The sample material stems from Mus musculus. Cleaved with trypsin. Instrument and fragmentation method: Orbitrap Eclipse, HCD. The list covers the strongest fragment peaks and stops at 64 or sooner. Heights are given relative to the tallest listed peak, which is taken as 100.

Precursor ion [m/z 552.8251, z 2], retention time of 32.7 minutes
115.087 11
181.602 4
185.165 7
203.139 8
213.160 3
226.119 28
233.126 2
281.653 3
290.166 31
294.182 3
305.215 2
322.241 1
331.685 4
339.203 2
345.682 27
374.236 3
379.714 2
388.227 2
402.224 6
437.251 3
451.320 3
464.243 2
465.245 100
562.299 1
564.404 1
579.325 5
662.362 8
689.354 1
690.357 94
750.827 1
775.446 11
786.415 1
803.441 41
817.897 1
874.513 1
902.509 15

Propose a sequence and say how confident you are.
1. [TMTpro]-C[Carbamidomethyl]PQIVIA (98%)

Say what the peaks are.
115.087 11 ?
181.602 4 ?
185.165 7 int(IV-28)
203.139 8 y2
213.160 3 int(IV)
226.119 28 int(PQ)
233.126 2 ?
281.653 3 ?
290.166 31 ?
294.182 3 ?
305.215 2 whole tag
322.241 1 ?
331.685 4 ?
339.203 2 int(PQI)
345.682 27 ?
374.236 3 ?
379.714 2 ?
388.227 2 ?
402.224 6 ?
437.251 3 a1
451.320 3 ?
464.243 2 ?
465.245 100 b1
562.299 1 b2
564.404 1 ?
579.325 5 ?
662.362 8 a3
689.354 1 ?
690.357 94 b3
750.827 1 ?
775.446 11 a4
786.415 1 b4-17
803.441 41 b4
817.897 1 ?
874.513 1 a5
902.509 15 b5

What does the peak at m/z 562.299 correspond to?
m/z 562.299 is assigned as b2, that is, the first 2 residues (CP), charge 1+.